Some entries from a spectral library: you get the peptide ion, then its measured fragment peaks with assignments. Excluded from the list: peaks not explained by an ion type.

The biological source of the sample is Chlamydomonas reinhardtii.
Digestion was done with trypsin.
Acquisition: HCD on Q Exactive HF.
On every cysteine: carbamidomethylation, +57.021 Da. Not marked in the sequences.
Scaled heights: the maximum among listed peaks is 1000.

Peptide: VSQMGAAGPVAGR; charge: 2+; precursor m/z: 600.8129
101.071 / 1000 "imm(Q)"
158.093 / 188 "y1-NH3"
159.113 / 183 "a2"
169.097 / 411 "b2-H2O"
175.119 / 803 "y1"
228.136 / 199 "int. VAG"
260.107 / 172 "int. MGA"
268.164 / 345 "int. PVA"
297.155 / 523 "b3-H2O"
315.168 / 198 "b3"
317.124 / 610 "int. QMG"
499.301 / 239 "y5"
556.319 / 476 "y6"
627.356 / 603 "y7"
755.413 / 940 "y9"
886.447 / 605 "y10"
Estimated confidence: 0.99

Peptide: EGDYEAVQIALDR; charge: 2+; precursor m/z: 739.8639
136.076 / 1000 "imm(Y)"
175.119 / 290 "y1"
284.088 / 135 "b3-H2O"
290.146 / 89 "y2"
403.233 / 150 "y3"
474.266 / 101 "y4"
576.200 / 134 "b5-H2O"
715.404 / 186 "y6"
814.477 / 177 "y7"
885.511 / 193 "y8"
1014.553 / 86 "y9"
Estimated confidence: 0.99

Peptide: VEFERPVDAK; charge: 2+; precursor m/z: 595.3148
101.108 / 36 "imm(K)"
102.055 / 92 "imm(E)"
120.081 / 125 "imm(F)"
129.102 / 857 "y1-H2O"
130.086 / 264 "y1-NH3"
147.113 / 422 "y1"
169.133 / 411 "int. PV-CO"
197.128 / 164 "int. PV"
200.139 / 211 "y2-H2O"
201.123 / 478 "a2"
218.150 / 1000 "y2"
229.118 / 295 "b2"
249.124 / 24 "int. EF-CO"
277.118 / 30 "int. EF"
312.156 / 39 "int. PVD"
333.178 / 60 "y3"
376.188 / 23 "b3"
433.220 / 35 "int. FER"
468.253 / 49 "int. RPVD"
481.259 / 122 "y8++"
529.294 / 64 "y5"
536.772 / 29 "y9-H2O++"
545.781 / 66 "y9++"
661.327 / 80 "b5"
685.396 / 56 "y6"
814.440 / 79 "y7"
857.453 / 33 "b7"
943.498 / 45 "y8-H2O"
944.476 / 56 "y8-NH3"
961.509 / 314 "y8"
972.479 / 713 "b8"
1043.511 / 74 "b9"
1072.534 / 45 "y9-H2O"
1090.554 / 133 "y9"
Estimated confidence: 0.99

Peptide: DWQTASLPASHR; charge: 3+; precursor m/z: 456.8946
101.072 / 183 "imm(Q)"
110.072 / 193 "imm(H)"
112.087 / 44 "imm(R-NH3)"
158.093 / 67 "y1-NH3"
159.092 / 129 "imm(W)"
175.119 / 446 "y1"
242.114 / 78 "int. TAS-H2O"
260.126 / 59 "int. TAS"
274.119 / 552 "a2"
284.103 / 132 "b2-H2O"
284.153 / 592 "y5++"
302.115 / 172 "b2"
312.176 / 61 "y2"
399.210 / 186 "y3"
470.248 / 260 "y4"
525.276 / 66 "y10-H2O++"
550.274 / 62 "y5-NH3"
567.300 / 1000 "y5"
680.379 / 95 "y6"
750.378 / 44 "y7-NH3"
767.413 / 150 "y7"
838.444 / 66 "y8"
Estimated confidence: 0.99

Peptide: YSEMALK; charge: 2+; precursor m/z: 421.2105
102.055 / 27 "imm(E)"
104.053 / 30 "imm(M)"
129.102 / 231 "y1-H2O"
130.087 / 101 "y1-NH3"
136.076 / 1000 "imm(Y)"
147.113 / 234 "y1"
223.107 / 100 "a2"
233.092 / 24 "b2-H2O"
251.102 / 27 "b2"
260.198 / 83 "y2"
331.234 / 63 "y3"
332.128 / 25 "int. EMA"
348.123 / 79 "int. SEM"
419.162 / 88 "int. SEMA"
462.273 / 56 "y4"
591.318 / 51 "y5"
678.350 / 142 "y6"
Estimated confidence: 0.99